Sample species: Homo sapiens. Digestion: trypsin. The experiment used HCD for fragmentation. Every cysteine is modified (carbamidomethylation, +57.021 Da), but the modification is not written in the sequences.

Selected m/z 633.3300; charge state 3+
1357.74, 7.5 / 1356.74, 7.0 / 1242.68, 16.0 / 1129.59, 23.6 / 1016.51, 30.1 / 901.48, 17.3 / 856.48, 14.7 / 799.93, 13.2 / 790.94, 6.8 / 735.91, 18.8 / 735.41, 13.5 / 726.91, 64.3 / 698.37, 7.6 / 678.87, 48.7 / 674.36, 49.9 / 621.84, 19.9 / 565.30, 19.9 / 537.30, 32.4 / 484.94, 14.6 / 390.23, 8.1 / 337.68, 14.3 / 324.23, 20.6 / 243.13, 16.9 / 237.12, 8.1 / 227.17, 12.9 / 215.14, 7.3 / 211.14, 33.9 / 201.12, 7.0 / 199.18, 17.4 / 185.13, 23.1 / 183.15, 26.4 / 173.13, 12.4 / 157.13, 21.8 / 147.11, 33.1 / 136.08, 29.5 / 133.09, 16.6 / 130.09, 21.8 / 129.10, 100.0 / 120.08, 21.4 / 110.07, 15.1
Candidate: [Acetyl]-DCKPLLLDNIHFSGVK - 98%
Mods: acetylation on the N-terminus
Elemental formula: C85H136N22O25S
Mass error: -4.5 ppm
Share of listed intensity explained: 69%
Observed mass: 1896.968 Da
Order taken from the database: D1-K3, P4-L5, N9-I10, S13-V15
Marked peaks: 147.11 (y1 +K); 390.23 (y4 +SGV); 537.30 (y5 +F); 674.36 (y6 +H); 337.68 (y6^2); 901.48 (y8 +NI); 1016.51 (y9 +D); 1129.59 (y10 +L); 565.30 (y10^2); 1242.68 (y11 +L); 621.84 (y11^2); 726.91 (y13^2 +PL); 484.94 (y13^3); 129.10 (y1-H2O); 130.09 (y1-NH3); 183.15 (int(PL-CO)); 199.18 (int(LL-CO)); 211.14 (int(PL)); 227.17 (int(LL)); 324.23 (int(PLL)); 110.07 (Imm-H); 120.08 (Imm-F)